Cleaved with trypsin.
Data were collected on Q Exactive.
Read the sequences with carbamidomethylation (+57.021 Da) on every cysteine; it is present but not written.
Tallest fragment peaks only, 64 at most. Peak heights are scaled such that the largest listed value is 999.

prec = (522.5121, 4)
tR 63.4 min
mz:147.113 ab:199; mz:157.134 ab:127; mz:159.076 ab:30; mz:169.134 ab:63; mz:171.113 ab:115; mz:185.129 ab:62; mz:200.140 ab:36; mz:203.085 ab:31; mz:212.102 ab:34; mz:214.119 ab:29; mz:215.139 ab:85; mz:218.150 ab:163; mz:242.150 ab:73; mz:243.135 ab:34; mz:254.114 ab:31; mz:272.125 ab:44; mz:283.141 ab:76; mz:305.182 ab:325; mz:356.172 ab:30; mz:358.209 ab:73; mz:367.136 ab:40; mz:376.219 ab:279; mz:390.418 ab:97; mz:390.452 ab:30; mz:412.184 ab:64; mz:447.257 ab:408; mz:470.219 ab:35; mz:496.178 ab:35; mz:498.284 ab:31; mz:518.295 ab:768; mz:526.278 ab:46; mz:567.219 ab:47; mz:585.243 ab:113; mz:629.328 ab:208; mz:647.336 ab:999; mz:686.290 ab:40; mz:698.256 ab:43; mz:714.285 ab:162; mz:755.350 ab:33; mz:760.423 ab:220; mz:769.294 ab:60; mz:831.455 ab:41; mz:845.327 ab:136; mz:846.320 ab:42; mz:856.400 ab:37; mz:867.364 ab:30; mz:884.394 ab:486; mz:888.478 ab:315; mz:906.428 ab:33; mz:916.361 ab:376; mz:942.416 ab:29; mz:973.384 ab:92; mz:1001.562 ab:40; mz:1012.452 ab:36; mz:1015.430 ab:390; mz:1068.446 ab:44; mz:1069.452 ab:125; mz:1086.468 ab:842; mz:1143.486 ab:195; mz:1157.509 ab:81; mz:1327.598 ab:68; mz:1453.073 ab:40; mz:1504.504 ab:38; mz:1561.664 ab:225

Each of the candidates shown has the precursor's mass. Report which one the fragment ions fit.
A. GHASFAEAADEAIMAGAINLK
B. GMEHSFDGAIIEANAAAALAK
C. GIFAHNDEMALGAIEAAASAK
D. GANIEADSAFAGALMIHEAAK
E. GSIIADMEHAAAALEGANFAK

It's C: GIFAHNDEMALGAIEAAASAK.

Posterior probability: 99%
Fragment annotation:
mz,ion
647.34,y7+
1086.47,b10+
518.30,y6+
884.39,b8+
447.26,y5+
1015.43,b9+
305.18,y3+
888.48,y10+
376.22,y4+
760.42,y8+
629.33,y7-H2O+
147.11,y1+
218.15,y2+
157.13,int(AL-CO)
171.11,b2+
215.14,int(IE-CO)
358.21,y4-H2O+
242.15,int(ALG)
185.13,int(AL)
526.28,b5+
272.13,int(EAA)
831.46,y9+
367.14,int(HND)
1001.56,y11+
856.40,a8+
200.14,y2-H2O+
496.18,int(HNDE)
470.22,int(FAHN)
243.14,int(IE)
755.35,b7+
254.11,int(EAA-H2O)
498.28,a5+
203.09,int(MA)
159.08,int(AS)
356.17,int(FAH)
867.36,b8-NH3+
214.12,int(AAA)